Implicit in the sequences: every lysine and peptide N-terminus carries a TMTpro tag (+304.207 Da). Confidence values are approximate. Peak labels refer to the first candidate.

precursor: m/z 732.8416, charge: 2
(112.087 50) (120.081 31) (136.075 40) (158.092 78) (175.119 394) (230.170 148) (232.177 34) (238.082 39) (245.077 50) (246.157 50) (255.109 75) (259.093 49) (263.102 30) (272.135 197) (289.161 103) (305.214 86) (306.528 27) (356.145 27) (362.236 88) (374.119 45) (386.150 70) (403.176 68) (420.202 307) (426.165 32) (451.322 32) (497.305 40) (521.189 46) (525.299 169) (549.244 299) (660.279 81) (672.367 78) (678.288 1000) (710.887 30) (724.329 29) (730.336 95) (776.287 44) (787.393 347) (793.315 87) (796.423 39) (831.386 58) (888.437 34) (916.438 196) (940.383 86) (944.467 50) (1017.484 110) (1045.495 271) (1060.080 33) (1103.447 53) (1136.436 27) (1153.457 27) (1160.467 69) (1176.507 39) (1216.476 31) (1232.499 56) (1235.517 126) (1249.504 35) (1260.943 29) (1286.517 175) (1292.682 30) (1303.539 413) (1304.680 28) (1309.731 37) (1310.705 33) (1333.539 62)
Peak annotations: 678.29 [y5], 175.12 [y1], 787.39 [b4], 420.20 [y3], 549.24 [y4], 272.14 [y2-NH3], 916.44 [b5], 525.30 [b2], 289.16 [y2], 362.24 [b1], 793.32 [y6], 305.21 [cleaved tag], 940.38 [y7], 660.28 [y5-H2O], 158.09 [y1-NH3], 672.37 [b3], 403.18 [y3-NH3], 1103.45 [y8], 112.09 [Imm-R-NH3], 245.08 [internal DE], 259.09 [internal EE], 521.19 [internal FDEE], 374.12 [internal DEE], 776.29 [y6-NH3], 136.08 [Imm-Y], 497.31 [a2], 888.44 [a5], 426.17 [internal YFD], 120.08 [Imm-F], 263.10 [internal FD], 724.33 [precursor-NH3^2]
Best hit: GYFDEEMNR (high)
Calculated mass: 1463.6676 Da
Cleavages seen: 8 of 8
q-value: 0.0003
Source protein: Plectin (Plec, Q9QXS1)

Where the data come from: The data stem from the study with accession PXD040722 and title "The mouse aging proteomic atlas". Organism(s): Mus musculus. The sample: strain: C57BL/6J; genotype: wild type; mixed in run: ages 6, 15, 24 and 30 months. The enzyme used for digestion was trypsin. These spectra were measured on Orbitrap Fusion Lumos.